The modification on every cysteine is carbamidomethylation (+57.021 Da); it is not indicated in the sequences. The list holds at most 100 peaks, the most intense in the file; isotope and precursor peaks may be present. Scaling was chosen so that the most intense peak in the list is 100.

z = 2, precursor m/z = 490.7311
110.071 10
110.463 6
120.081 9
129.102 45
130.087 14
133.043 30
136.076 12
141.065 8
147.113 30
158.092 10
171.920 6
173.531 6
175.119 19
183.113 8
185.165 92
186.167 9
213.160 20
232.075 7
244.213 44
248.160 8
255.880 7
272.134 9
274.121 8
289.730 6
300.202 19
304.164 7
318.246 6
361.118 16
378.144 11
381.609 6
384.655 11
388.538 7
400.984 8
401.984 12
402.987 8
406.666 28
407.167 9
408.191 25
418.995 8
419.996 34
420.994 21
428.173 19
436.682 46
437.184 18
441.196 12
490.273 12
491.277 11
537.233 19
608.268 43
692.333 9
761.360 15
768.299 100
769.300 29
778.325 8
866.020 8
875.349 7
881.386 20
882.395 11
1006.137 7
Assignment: VLCAECTK (confidence 0.99)
Mods: only the fixed ones; Monoisotopic mass: 979.4467 Da; Bonds covered: 7 of 7; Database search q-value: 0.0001
Assigned peaks:
- y1-H2O, 129.102
- y1-NH3, 130.087
- immonium C(cam), 133.043
- y1, 147.113
- a2, 185.165
- a2 M+1, 186.167
- b2, 213.160
- int(CA), 232.075
- y2, 248.160
- int(LC), 274.121
- int(CAE), 361.118
- y6++, 384.655
- y3, 408.191
- y7++, 441.196
- y4, 537.233
- y5, 608.268
- y6, 768.299
- y6 M+1, 769.300
- y7, 881.386
- y7 M+1, 882.395

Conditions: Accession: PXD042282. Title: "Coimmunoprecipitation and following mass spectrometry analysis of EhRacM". This one is from Entamoeba histolytica HM-1:IMSS. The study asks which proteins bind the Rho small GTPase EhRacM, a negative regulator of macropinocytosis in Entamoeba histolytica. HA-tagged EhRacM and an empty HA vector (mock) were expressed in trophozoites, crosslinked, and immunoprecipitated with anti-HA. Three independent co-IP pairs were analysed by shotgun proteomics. Experimental condition: strain: HM-1:IMSS; material: trophozoites; genotype: HA-EhRacM overexpression; treatment: DSP crosslinking; medium: BIS medium; extract: anti-HA co-immunoprecipitation eluate. The peptides come from proteins digested with trypsin. Measured on Orbitrap Fusion Lumos.